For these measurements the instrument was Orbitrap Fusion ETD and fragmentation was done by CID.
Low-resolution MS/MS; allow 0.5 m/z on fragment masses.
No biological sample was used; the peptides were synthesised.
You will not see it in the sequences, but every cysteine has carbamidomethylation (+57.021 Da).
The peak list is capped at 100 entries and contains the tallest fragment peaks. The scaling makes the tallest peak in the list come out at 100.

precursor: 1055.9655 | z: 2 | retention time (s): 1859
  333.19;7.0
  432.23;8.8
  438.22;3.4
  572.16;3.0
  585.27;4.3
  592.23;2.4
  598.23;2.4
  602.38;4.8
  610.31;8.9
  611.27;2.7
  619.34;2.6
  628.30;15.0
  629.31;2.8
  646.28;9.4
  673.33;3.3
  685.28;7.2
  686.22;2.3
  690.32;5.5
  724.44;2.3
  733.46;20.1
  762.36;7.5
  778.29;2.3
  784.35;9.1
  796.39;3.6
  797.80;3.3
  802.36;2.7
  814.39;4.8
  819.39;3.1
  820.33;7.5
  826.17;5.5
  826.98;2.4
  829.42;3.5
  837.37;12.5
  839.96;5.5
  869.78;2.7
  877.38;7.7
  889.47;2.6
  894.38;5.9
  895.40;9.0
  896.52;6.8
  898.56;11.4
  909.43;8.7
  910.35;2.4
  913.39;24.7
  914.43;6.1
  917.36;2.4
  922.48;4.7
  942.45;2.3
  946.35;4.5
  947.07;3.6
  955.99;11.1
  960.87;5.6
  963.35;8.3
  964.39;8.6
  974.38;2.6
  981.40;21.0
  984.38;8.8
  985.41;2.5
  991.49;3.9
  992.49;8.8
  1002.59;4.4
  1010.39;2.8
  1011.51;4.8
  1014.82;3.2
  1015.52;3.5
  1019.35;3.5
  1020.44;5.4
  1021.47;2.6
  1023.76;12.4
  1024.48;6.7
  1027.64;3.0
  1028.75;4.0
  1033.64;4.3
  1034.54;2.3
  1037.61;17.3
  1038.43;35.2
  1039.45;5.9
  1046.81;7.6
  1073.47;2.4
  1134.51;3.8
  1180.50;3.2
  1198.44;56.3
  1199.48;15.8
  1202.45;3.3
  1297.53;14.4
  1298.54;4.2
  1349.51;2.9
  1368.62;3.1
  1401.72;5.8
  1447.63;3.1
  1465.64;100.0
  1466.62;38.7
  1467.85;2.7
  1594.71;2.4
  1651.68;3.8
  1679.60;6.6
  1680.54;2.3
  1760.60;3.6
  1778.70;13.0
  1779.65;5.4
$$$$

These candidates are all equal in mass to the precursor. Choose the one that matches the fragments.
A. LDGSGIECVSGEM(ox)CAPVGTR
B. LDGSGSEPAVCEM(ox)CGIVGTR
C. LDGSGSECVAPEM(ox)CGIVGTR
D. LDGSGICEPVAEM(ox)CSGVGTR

Selected: B, LDGSGSEPAVCEM(ox)CGIVGTR. Matched b and y ions by option: 8 for A, 23 for B, 18 for C and 9 for D.

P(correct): 99%
Fragment annotation: 1465.64 -> y13; 1198.44 -> y10; 1466.62 -> y13 iso1; 1038.43 -> y9; 913.39 -> b10; 733.46 -> y13²⁺; 1199.48 -> y10 iso1; 628.30 -> b7-H2O; 1297.53 -> y11; 1778.70 -> b17; 646.28 -> b7; 895.40 -> b10-H2O; 432.23 -> y4; 909.43 -> y8; 762.36 -> y7; 333.19 -> y3; 1679.60 -> b16; 914.43 -> b10 iso1; 1039.45 -> y9 iso1; 1020.44 -> y9-H2O; 1779.65 -> b17 iso1; 814.39 -> b9; 602.38 -> y6; 585.27 -> y6-NH3; 1298.54 -> y11 iso1; 1651.68 -> a16; 796.39 -> b9-H2O; 1760.60 -> b17-H2O; 1202.45 -> b12; 797.80 -> y14²⁺; 1180.50 -> y10-H2O; 1368.62 -> y12; 1447.63 -> y13-H2O; 1349.51 -> b13; 629.31 -> b7-H2O iso1; 1594.71 -> y14; 1073.47 -> b11; 910.35 -> y8 iso1; 1680.54 -> b16 iso1